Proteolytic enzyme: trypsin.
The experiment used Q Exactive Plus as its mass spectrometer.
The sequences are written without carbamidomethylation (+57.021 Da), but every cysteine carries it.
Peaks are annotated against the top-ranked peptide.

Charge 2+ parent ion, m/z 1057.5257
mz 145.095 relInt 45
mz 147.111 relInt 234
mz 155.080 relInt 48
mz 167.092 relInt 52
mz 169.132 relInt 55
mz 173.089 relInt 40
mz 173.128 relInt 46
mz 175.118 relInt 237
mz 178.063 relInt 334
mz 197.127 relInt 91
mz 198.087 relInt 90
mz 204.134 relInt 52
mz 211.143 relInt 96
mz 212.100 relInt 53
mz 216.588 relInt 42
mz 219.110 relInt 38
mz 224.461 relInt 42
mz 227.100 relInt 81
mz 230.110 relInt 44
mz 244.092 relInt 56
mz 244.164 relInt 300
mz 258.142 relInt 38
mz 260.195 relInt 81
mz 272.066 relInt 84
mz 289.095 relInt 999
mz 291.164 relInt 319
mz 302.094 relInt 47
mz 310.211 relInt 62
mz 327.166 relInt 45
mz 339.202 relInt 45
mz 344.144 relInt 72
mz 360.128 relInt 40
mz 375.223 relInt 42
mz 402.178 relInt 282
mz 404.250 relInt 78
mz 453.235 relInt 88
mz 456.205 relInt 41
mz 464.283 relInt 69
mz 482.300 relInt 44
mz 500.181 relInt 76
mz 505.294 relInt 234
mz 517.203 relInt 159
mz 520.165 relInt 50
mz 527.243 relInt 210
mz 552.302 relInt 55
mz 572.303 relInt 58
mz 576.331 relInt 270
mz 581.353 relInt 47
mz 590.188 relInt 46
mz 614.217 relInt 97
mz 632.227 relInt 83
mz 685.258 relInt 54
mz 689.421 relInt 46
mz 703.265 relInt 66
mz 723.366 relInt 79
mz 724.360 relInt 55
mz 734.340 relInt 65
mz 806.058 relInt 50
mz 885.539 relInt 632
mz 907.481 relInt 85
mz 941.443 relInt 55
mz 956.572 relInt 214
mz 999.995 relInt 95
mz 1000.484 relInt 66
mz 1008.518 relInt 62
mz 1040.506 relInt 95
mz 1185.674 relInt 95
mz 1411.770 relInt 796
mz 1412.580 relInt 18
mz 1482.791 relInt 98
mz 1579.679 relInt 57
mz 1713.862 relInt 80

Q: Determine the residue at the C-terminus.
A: Residue: lysine (K).

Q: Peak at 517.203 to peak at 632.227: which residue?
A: The spacing of 115.024 matches aspartate (D), whose residue mass is 115.027.

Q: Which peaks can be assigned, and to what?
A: 147.111: y1 +K | 204.134: y2 +G | 291.164: y3 +S | 404.250: y4 +I | 505.294: y5 +T | 576.331: y6 +A | 689.421: y7 +L | 885.539: y9 +PV | 956.572: y10 +A | 1185.674: y12 +TQ | 1411.770: y14 +PE | 1482.791: y15 +A | 289.095: b2 +CQ | 402.178: b3 +I | 517.203: b4 +D | 632.227: b5 +D | 703.265: b6 +A | 272.066: b2-NH3 | 500.181: b4-NH3 | 614.217: b5-H2O | 685.258: b6-H2O | 145.095: internal-AT-CO | 155.080: internal-AT-H2O | 169.132: internal-PV-CO | 173.089: internal-AT | 197.127: internal-PV | 212.100: internal-TQ-H2O | 227.100: internal-PE | 230.110: internal-TQ | 258.142: internal-ISG | 302.094: internal-DDA | 310.211: internal-PVL | 344.144: internal-IDD | 456.205: internal-PETQ | 527.243: internal-PETQA

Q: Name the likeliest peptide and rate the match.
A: CQIDDAPETQAPVLATISGK
Est. probability: 0.99